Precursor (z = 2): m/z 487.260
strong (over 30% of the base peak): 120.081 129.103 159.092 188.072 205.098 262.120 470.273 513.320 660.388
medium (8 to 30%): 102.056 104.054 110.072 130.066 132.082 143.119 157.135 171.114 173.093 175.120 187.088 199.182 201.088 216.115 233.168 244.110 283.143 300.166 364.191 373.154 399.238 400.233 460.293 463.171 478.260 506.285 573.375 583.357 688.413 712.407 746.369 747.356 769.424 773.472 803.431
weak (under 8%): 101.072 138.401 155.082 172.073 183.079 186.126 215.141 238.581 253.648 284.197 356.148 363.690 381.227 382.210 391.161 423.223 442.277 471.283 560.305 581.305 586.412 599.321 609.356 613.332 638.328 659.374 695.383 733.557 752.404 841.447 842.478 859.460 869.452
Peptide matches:
#1 NGKVAIEGW [0.99]
Formula: C44H68N12O13
Matched intensity: 40%
Backbone bonds with an ion: 8 of 8
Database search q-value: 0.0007
Measured neutral mass: 972.505 Da
Cleavage: one end was not made by the enzyme
Peak annotations: 205.098 (y_1), 262.120 (y_2), 391.161 (y_3), 859.460 (y_8), 172.073 (b_2), 300.166 (b_3), 399.238 (b_4), 470.273 (b_5), 583.357 (b_6), 712.407 (b_7), 769.424 (b_8), 187.088 (y_1-H2O), 244.110 (y_2-H2O), 373.154 (y_3-H2O), 841.447 (y_8-H2O), 283.143 (b_3-NH3), 381.227 (b_4-H2O), 382.210 (b_4-NH3), 695.383 (b_7-NH3), 752.404 (b_8-NH3), 442.277 (a_5), 478.260 (parent-H2O 2+), 284.197 (internal VAI), 102.056 (imm. E), 159.092 (imm. W)

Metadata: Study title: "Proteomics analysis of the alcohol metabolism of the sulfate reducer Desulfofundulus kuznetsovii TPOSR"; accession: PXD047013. The sample material stems from Desulfofundulus sp. TPOSR. Protease for the digest: trypsin. Instrument used: Orbitrap Exploris 480. Fragmentation used: HCD.